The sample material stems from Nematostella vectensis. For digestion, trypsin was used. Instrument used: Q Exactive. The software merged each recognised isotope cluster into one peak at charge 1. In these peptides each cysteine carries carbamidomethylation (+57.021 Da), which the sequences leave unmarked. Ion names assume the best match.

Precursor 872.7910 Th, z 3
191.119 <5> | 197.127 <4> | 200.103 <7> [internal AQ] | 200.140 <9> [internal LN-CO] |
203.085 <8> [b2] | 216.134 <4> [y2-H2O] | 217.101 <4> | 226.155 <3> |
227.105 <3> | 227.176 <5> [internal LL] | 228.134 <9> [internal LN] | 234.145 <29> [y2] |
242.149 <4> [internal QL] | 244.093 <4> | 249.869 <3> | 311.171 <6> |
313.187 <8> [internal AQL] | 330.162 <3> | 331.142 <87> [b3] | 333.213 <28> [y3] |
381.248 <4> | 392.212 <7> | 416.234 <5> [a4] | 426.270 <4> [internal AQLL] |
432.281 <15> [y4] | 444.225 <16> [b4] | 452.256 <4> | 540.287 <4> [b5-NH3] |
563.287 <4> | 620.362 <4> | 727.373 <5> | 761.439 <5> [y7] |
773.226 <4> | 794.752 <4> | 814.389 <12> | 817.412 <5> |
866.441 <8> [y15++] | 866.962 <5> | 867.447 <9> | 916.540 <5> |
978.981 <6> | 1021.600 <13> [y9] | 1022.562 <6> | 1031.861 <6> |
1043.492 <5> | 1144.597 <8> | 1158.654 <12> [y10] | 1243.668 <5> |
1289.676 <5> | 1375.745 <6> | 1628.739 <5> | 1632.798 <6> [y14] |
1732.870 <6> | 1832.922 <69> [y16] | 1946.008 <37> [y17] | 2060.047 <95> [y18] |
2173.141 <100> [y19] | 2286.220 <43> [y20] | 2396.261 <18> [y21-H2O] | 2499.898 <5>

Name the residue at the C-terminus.
Lysine, i.e. K.

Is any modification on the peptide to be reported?
No reportable modification.

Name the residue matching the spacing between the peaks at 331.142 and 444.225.
The interval measures 113.083 and matches leucine or isoleucine (L/I), residue mass 113.084.

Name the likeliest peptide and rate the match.
MAQLLNLTVEESEHFLSELVVSK
Confidence in the match: very strong, 99%

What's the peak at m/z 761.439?
The annotation at m/z 761.439 is y7, which stands for the last 7 residues (SELVVSK), charge 1+.

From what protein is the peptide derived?
PCI domain-containing protein (NEMVEDRAFT_v1g155282, A7TCU1), residues 160 to 182.

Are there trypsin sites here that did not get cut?
Missed sites: 0.

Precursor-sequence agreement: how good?
Theory gives m/z 872.7912; the error is then -0.2 ppm.